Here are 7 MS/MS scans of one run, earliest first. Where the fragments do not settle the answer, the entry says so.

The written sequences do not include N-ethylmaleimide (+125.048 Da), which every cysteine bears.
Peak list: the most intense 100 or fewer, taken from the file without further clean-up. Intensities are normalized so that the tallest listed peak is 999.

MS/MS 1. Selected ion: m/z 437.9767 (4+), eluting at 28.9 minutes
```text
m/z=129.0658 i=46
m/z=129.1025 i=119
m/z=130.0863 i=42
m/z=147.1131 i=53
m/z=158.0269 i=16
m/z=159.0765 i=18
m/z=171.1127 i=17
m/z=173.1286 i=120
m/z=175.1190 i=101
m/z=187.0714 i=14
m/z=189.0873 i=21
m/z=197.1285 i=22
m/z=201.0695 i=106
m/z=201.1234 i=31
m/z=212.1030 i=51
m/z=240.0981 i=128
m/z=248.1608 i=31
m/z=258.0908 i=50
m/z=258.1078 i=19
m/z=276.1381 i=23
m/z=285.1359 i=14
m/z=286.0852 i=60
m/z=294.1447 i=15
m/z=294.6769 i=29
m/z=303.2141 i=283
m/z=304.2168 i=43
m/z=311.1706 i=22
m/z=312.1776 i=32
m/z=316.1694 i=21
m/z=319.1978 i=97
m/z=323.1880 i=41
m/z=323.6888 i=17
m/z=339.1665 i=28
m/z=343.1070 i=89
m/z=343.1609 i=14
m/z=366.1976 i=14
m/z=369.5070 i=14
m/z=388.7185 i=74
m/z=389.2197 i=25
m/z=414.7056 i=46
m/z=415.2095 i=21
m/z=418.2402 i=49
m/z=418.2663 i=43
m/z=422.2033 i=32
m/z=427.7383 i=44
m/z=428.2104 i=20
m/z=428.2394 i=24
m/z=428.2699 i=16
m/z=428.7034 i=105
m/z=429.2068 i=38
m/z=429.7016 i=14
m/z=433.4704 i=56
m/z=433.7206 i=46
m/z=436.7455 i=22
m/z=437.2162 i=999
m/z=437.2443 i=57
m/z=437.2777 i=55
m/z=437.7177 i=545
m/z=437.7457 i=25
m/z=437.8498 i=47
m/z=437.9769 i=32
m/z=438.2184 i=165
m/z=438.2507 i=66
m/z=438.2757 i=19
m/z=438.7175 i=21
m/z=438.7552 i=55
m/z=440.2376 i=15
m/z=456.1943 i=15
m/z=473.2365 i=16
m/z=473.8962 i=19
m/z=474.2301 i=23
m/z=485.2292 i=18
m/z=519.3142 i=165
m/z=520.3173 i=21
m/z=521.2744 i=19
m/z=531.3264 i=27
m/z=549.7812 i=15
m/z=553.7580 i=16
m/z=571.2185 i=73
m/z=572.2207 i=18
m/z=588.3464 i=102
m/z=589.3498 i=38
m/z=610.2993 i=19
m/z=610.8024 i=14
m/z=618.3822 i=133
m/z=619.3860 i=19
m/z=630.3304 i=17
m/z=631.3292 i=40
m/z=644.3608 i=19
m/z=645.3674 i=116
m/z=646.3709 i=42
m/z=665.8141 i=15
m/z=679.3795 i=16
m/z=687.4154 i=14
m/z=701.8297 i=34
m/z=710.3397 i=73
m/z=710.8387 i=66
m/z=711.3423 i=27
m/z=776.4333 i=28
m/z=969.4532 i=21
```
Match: KSIAELHAQSDQQHR as its M+1 isotope
Conf.: toss-up
Peaks accounted for: 175.12 is y1+ +R | 312.18 is y2+ +H | 440.24 is y3+ +Q | 969.45 is y8+ | 485.23 is y8++ | 553.76 is y9++ +H | 369.51 is y9+++ | 610.30 is y10++ +L | 710.34 is y12++ +AE | 473.90 is y12+++ | 276.14 is y4-NH3++ | 665.81 is y11-H2O++ | 701.83 is y12-NH3++ | 433.47 is prec-NH3++++ | 433.72 is prec-NH3++++ 13C | 474.23 is y12+++ 13C | 610.80 is y10++ 13C | 710.84 is y12++ 13C | 711.34 is y12++ 13C2

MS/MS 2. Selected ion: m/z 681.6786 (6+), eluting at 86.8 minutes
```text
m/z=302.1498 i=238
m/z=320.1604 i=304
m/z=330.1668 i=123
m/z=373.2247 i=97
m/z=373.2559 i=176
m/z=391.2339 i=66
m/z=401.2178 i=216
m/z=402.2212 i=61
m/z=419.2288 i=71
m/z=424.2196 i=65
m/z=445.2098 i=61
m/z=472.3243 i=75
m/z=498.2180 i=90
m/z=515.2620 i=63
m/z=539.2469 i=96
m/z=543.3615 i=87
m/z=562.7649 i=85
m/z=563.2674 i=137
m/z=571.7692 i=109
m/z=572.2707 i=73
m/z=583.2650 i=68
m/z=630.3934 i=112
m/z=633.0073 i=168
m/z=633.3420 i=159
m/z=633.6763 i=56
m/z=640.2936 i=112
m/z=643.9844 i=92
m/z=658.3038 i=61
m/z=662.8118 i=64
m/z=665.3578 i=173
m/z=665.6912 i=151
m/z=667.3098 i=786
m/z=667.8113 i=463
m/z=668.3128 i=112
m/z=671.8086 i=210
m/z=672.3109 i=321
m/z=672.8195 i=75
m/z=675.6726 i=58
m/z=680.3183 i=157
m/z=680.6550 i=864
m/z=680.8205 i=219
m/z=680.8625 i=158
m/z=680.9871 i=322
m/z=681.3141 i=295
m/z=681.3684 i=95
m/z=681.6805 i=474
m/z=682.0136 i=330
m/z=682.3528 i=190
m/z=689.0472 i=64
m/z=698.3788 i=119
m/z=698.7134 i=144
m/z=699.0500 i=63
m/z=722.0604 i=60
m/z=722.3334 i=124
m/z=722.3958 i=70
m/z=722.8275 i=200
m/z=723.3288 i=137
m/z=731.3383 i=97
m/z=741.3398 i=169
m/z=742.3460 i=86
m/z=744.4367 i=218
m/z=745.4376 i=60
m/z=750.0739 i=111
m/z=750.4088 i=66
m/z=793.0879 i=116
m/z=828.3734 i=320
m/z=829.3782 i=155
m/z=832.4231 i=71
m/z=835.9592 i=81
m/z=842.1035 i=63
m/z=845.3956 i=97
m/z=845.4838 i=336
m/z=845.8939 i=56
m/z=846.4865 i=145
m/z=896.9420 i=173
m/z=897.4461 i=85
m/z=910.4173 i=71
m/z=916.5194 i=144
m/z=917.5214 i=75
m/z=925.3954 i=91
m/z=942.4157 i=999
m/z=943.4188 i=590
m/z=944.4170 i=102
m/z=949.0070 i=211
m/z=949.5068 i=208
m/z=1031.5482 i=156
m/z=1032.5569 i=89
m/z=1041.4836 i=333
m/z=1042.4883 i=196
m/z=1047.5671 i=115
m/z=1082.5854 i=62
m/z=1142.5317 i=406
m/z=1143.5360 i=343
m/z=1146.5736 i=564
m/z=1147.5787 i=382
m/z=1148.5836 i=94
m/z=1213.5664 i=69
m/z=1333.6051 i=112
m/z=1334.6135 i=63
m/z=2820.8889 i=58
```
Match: AATEPKPKPVEKPAPEPEPVATEEVQPAAEEEEEKSSK as its M+2 isotope
Conf.: very likely
Calculated monoisotopic mass: 4082.0219 Da
Residues the ladder does not order: A1-E16, P17-E18, T22-E23, E24-V25, P27-A28, A29-K38
Peaks accounted for: 583.27 is y10++ | 1333.61 is y12+ +PA | 667.31 is y12++ | 445.21 is y12+++ | 731.34 is y13++ +Q | 845.40 is y15++ +EV | 835.96 is b16++ | 949.01 is b18++ +PE | 633.01 is b18+++ | 665.36 is b19+++ +P | 698.38 is b20+++ +V | 1082.59 is b21++ +A | 722.06 is b21+++ | 658.30 is y12-H2O++ | 722.33 is y13-H2O++ | 722.83 is y13-NH3++ | 498.22 is internal-PAAEE | 633.34 is b18+++ 13C | 633.68 is b18+++ 13C2 | 665.69 is b19+++ 13C | 667.81 is y12++ 13C | 668.31 is y12++ 13C2 | 698.71 is b20+++ 13C | 699.05 is b20+++ 13C2 | 722.40 is b21+++ 13C | 723.33 is y13-NH3++ 13C | 845.89 is y15++ 13C | 949.51 is b18++ 13C | 1334.61 is y12+ 13C

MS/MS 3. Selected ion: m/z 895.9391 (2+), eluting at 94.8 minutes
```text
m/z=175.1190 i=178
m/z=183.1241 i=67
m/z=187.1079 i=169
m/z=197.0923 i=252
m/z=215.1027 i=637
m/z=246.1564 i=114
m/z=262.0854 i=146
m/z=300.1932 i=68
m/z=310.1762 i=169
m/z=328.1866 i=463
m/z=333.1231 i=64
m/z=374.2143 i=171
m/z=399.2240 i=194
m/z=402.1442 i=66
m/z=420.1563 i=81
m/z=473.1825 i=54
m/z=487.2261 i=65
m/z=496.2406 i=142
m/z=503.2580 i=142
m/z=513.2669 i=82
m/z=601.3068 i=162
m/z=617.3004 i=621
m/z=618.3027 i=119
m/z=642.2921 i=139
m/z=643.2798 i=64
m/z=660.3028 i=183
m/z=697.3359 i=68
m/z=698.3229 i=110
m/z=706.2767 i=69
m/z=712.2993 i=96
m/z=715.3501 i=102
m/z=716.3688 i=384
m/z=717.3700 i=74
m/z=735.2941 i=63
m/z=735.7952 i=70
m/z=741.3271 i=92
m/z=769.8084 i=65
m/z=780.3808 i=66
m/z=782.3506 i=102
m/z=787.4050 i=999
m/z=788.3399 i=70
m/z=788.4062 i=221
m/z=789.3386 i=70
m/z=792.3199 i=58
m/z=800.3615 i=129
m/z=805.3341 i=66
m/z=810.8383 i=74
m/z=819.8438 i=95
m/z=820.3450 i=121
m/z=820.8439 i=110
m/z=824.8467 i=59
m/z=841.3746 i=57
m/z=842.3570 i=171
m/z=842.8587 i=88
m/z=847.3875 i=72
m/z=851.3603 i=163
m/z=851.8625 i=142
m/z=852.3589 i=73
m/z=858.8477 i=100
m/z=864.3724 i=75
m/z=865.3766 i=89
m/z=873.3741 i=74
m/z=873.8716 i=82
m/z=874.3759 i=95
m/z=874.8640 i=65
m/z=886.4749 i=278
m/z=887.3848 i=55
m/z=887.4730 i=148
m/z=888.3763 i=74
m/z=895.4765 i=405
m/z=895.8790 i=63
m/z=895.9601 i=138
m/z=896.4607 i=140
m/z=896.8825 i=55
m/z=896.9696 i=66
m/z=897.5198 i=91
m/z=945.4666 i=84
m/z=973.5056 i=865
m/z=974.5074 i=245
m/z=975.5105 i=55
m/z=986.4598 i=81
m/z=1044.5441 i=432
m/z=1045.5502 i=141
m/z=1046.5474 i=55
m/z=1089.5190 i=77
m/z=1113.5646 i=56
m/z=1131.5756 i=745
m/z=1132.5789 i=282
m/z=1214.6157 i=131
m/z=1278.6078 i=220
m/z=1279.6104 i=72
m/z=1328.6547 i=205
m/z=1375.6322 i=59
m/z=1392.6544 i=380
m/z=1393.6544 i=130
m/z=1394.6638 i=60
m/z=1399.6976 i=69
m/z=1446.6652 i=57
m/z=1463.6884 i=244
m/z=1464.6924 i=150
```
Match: (ac)-TALANM(ox)SASVAVNEQAR
Conf.: toss-up
Peaks accounted for: 175.12 is y1+ +R | 246.16 is y2+ +A | 374.21 is y3+ +Q | 503.26 is y4+ +E | 617.30 is y5+ +N | 716.37 is y6+ +V | 787.41 is y7+ +A | 886.47 is y8+ +V | 973.51 is y9+ +S | 1044.54 is y10+ +A | 1131.58 is y11+ +S | 1278.61 is y12+ +M(ox) | 1392.65 is y13+ +N | 1463.69 is y14+ +A | 215.10 is b2+ +(ac)-TA | 328.19 is b3+ +L | 399.22 is b4+ +A | 513.27 is b5+ +N | 660.30 is b6+ +M(ox) | 1113.56 is y11-H2O+ | 1214.62 is y12-CH4SO+ | 1328.65 is y13-CH4SO+ | 1375.63 is y13-NH3+ | 1399.70 is y14-CH4SO+ | 1446.67 is y14-NH3+ | 780.38 is y15-NH3++ | 197.09 is b2-H2O+ | 310.18 is b3-H2O+ | 496.24 is b5-NH3+ | 642.29 is b6-H2O+ | 643.28 is b6-NH3+ | 800.36 is b8-H2O+ | 887.38 is b9-H2O+ | 888.38 is b9-NH3+ | 986.46 is b10-H2O+ | 187.11 is a2+ | 300.19 is a3+ | 262.09 is internal-NM(ox) | 333.12 is internal-ANM(ox) | 420.16 is internal-ANM(ox)S | 618.30 is y5+ 13C | 717.37 is y6+ 13C | 788.41 is y7+ 13C | 887.47 is y8+ 13C | 974.51 is y9+ 13C | 975.51 is y9+ 13C2 | 1045.55 is y10+ 13C | 1046.55 is y10+ 13C2 | 1132.58 is y11+ 13C | 1279.61 is y12+ 13C | 1393.65 is y13+ 13C | 1394.66 is y13+ 13C2 | 1464.69 is y14+ 13C

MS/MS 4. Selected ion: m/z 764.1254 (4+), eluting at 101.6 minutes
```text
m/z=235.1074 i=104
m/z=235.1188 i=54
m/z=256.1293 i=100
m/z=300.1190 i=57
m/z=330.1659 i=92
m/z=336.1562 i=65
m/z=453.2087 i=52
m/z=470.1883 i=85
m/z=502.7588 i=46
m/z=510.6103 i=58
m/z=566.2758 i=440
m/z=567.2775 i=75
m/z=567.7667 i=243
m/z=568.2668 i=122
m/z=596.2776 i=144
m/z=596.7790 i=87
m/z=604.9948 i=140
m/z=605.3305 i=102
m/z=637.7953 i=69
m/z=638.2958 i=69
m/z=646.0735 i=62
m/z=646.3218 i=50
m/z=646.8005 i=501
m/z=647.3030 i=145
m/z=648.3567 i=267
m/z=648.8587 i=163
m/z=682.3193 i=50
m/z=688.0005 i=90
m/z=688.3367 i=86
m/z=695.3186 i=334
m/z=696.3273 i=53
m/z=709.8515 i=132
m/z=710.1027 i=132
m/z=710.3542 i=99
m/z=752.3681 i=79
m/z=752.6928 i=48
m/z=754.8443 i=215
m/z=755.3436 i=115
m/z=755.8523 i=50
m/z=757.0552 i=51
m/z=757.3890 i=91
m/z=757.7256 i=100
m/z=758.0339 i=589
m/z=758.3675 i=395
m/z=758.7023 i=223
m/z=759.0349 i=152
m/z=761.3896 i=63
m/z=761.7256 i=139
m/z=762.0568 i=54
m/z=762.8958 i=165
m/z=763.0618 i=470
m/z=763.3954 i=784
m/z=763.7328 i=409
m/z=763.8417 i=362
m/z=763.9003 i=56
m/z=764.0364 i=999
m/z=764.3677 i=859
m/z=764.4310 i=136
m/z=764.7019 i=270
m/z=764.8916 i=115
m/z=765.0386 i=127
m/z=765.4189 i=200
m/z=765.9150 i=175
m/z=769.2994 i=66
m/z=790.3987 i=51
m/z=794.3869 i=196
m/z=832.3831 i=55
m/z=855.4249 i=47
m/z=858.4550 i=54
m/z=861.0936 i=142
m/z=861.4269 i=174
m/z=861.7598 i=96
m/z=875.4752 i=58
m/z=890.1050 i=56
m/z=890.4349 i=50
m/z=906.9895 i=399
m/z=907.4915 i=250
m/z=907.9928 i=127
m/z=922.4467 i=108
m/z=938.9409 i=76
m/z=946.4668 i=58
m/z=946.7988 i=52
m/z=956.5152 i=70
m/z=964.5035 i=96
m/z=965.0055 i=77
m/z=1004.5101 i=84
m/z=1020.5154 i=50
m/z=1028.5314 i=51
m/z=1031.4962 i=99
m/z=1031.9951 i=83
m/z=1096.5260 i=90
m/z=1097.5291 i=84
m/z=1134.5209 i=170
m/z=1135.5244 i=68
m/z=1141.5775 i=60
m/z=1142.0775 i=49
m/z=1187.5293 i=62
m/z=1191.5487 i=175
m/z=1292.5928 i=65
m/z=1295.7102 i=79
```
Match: QSPASPDSPEQDPSVPHPGGKPLDSGLQAR as its M+2 isotope
Conf.: very likely
Calculated monoisotopic mass: 3050.4694 Da
Residues the ladder does not order: Q1-S2, P3-A4, P6-D7, P9-E10, S14-V15, P16-H17, P18-K21, P22-R30
Peaks accounted for: 956.52 is y9+ | 1295.71 is y13+ | 648.36 is y13++ | 510.61 is y15+++ +PH | 858.46 is y17++ +SV | 906.99 is y18++ +P | 604.99 is y18+++ | 964.50 is y19++ +D | 1028.53 is y20++ +Q | 1141.58 is y22++ +PE | 761.39 is y22+++ | 790.40 is y23+++ +S | 861.09 is y25+++ +PD | 890.11 is y26+++ +S | 709.85 is y28++++ +PA | 453.21 is b5-H2O+ | 256.13 is internal-SPA | 300.12 is internal-SPD | 470.19 is internal-PEQD | 605.33 is y18+++ 13C | 648.86 is y13++ 13C | 710.10 is y28++++ 13C | 710.35 is y28++++ 13C2 | 761.73 is y22+++ 13C | 762.06 is y22+++ 13C2 | 861.43 is y25+++ 13C | 861.76 is y25+++ 13C2 | 890.43 is y26+++ 13C | 907.49 is y18++ 13C | 907.99 is y18++ 13C2 | 965.01 is y19++ 13C | 1142.08 is y22++ 13C

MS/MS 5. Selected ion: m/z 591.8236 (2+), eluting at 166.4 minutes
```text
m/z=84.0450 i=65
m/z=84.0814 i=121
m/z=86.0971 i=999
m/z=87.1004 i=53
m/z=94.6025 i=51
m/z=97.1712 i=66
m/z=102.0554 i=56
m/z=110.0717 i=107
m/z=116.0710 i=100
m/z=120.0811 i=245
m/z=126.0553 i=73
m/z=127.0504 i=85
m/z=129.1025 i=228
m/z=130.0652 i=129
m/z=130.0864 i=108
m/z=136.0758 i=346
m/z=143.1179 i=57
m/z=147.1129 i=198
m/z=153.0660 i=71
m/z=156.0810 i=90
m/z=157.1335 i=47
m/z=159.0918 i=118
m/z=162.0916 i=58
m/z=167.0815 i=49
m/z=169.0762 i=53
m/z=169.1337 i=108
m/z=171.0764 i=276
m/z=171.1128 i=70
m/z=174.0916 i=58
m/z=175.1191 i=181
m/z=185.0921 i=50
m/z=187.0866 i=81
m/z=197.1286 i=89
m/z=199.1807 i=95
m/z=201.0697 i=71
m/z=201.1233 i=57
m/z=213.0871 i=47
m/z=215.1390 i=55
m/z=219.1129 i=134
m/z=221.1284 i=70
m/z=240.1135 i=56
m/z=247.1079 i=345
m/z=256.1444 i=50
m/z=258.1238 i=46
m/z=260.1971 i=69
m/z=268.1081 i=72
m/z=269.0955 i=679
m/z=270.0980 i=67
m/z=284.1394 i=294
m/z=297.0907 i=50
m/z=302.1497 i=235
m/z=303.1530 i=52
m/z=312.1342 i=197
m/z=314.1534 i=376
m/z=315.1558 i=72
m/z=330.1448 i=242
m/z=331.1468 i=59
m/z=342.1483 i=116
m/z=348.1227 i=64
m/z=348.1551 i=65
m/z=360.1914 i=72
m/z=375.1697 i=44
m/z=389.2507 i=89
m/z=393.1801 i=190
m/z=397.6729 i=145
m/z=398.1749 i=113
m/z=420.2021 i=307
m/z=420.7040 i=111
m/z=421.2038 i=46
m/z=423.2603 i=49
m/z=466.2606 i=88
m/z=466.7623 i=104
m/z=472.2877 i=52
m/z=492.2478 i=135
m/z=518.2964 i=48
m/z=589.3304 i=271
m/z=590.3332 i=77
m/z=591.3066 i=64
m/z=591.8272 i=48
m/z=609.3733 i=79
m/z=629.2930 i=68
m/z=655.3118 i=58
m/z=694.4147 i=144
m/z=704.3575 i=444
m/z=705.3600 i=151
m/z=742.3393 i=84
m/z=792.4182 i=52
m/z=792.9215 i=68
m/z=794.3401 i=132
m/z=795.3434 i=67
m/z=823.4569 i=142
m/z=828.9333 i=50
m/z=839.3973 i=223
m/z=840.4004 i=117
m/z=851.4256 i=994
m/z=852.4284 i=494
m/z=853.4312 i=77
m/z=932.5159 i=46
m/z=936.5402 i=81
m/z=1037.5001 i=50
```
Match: (+26)-YGLEGTLYLK
Conf.: toss-up
Peaks accounted for: 147.11 is y1+ +K | 260.20 is y2+ +L | 423.26 is y3+ +Y | 694.41 is y6+ +GTL | 823.46 is y7+ +E | 936.54 is y8+ +L | 247.11 is b2+ +(+26)-YG | 360.19 is b3+ +L | 129.10 is y1-H2O+ | 130.09 is y1-NH3+ | 629.29 is b6-H2O+ | 162.09 is a1+ | 219.11 is a2+ | 591.83 is prec++ | 84.05 is imm. E-H2O | 84.08 is imm. K-NH3 | 86.10 is imm. L/I | 102.06 is imm. E | 136.08 is imm. Y | 87.10 is imm. L/I 13C

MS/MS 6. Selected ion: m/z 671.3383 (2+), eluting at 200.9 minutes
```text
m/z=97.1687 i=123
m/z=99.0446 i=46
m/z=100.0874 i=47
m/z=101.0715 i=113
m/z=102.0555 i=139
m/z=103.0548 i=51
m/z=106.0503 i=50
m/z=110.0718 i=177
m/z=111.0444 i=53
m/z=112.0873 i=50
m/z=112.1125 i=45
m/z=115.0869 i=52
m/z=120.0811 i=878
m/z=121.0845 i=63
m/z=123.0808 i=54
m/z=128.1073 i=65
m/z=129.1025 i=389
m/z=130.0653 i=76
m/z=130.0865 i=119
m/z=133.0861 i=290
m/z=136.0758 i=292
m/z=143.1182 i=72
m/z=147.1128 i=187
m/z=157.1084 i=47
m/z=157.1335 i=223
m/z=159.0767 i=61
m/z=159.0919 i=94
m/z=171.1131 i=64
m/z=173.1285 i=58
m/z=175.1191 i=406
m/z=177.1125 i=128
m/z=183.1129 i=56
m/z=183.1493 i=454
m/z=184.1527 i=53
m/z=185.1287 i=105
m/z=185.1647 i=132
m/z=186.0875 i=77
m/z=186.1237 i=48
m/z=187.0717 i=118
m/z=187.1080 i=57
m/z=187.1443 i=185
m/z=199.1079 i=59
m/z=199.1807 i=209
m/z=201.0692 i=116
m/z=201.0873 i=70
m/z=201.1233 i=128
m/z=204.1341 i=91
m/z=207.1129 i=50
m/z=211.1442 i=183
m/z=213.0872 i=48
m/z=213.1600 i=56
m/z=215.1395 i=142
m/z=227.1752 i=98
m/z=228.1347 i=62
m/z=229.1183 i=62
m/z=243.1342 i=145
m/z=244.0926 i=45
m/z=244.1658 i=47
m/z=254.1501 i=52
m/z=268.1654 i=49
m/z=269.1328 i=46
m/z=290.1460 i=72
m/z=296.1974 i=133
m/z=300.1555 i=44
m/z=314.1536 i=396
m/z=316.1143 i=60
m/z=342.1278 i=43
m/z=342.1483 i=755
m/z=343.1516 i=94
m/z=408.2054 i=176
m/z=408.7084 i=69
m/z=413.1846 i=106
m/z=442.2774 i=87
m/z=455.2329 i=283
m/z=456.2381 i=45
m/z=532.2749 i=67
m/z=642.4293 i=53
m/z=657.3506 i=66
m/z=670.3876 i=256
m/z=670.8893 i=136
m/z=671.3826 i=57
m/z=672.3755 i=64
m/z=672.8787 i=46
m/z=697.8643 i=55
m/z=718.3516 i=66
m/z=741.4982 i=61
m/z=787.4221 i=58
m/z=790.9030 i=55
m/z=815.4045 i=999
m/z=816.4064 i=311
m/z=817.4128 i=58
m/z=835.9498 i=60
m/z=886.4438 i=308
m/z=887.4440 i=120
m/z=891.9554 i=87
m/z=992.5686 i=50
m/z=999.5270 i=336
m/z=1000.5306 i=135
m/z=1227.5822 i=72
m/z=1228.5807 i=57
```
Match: LCLAPWIEDR as its M+1 isotope
Conf.: near certain
Calculated monoisotopic mass: 1339.6595 Da
Organism: Drosophila melanogaster
Residues the ladder does not order: I7-E8
Peaks accounted for: 175.12 is y1+ +R | 290.15 is y2+ +D | 532.27 is y4+ +IE | 718.35 is y5+ +W | 815.40 is y6+ +P | 408.21 is y6++ | 886.44 is y7+ +A | 999.53 is y8+ +L | 1227.58 is y9+ +C | 342.15 is b2+ +LC | 455.23 is b3+ +L | 157.11 is y1-H2O+ | 314.15 is a2+ | 413.18 is internal-CLA | 102.06 is imm. E | 112.09 is imm. R-NH3 | 159.09 is imm. W | 343.15 is b2+ 13C | 408.71 is y6++ 13C | 456.24 is b3+ 13C | 816.41 is y6+ 13C | 817.41 is y6+ 13C2 | 887.44 is y7+ 13C | 1000.53 is y8+ 13C | 1228.58 is y9+ 13C

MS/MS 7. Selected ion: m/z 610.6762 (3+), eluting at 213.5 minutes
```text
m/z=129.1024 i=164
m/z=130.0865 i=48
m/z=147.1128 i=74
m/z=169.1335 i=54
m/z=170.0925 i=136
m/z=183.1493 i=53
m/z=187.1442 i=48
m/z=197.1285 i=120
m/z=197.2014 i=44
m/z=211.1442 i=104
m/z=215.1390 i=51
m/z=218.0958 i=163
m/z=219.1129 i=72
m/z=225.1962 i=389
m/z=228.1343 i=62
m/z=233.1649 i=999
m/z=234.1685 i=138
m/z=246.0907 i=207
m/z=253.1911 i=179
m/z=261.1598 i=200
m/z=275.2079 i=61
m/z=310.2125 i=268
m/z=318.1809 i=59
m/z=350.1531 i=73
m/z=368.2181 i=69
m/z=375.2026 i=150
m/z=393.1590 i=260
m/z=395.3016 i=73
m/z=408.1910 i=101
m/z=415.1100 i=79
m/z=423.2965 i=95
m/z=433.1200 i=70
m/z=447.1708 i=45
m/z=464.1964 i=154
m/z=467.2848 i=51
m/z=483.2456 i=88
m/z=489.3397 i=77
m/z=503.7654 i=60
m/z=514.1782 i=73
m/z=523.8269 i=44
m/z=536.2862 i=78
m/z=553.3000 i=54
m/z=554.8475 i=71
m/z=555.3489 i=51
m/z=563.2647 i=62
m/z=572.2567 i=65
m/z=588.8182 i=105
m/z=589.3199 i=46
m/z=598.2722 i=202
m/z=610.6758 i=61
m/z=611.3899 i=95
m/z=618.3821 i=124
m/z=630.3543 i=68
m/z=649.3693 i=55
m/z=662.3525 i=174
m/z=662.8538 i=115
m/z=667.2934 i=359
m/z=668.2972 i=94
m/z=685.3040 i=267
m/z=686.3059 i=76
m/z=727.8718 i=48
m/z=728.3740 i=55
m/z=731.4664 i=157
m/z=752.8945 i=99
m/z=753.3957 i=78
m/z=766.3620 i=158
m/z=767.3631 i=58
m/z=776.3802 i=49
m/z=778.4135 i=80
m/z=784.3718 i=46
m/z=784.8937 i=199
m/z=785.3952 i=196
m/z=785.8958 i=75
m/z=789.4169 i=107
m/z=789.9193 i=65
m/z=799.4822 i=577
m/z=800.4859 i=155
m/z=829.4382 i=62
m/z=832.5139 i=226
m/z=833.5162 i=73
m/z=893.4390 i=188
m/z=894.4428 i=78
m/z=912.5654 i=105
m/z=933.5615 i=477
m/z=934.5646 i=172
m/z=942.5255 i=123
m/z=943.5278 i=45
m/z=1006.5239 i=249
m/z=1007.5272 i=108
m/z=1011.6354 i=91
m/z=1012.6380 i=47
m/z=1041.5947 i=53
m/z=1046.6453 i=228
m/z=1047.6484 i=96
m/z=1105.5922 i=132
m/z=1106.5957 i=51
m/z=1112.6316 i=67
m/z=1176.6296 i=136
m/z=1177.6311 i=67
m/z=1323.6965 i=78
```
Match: (+26)-ILDDDSVITTLETLKK
Conf.: very likely
Calculated monoisotopic mass: 1829.0034 Da
Organism: Drosophila melanogaster
Residues the ladder does not order: I1-L2, T13-L14
Peaks accounted for: 147.11 is y1+ +K | 275.21 is y2+ +K | 489.34 is y4+ +TL | 618.38 is y5+ +E | 731.47 is y6+ +L | 832.51 is y7+ +T | 933.56 is y8+ +T | 467.28 is y8++ | 1046.65 is y9+ +I | 523.83 is y9++ | 789.42 is y14++ | 253.19 is b2+ +(+26)-IL | 368.22 is b3+ +D | 483.25 is b4+ +D | 598.27 is b5+ +D | 685.30 is b6+ +S | 784.37 is b7+ +V | 129.10 is y1-H2O+ | 130.09 is y1-NH3+ | 667.29 is b6-H2O+ | 766.36 is b7-H2O+ | 225.20 is a2+ | 610.68 is prec+++ | 433.12 is internal-DDDS | 668.30 is b6-H2O+ 13C | 686.31 is b6+ 13C | 767.36 is b7-H2O+ 13C | 789.92 is y14++ 13C | 833.52 is y7+ 13C | 934.56 is y8+ 13C | 1047.65 is y9+ 13C

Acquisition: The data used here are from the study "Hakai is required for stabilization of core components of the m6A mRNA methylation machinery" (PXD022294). In terms of species, the sample is from Drosophila melanogaster. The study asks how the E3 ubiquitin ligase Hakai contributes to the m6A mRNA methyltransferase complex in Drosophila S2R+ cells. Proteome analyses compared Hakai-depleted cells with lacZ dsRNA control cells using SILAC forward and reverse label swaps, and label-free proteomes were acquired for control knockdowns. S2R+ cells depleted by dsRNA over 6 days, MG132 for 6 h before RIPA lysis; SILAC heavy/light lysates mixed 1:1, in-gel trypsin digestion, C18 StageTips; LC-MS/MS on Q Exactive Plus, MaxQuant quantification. Proteolysis was carried out with trypsin. Fragmentation: HCD; instrument: Q Exactive Plus.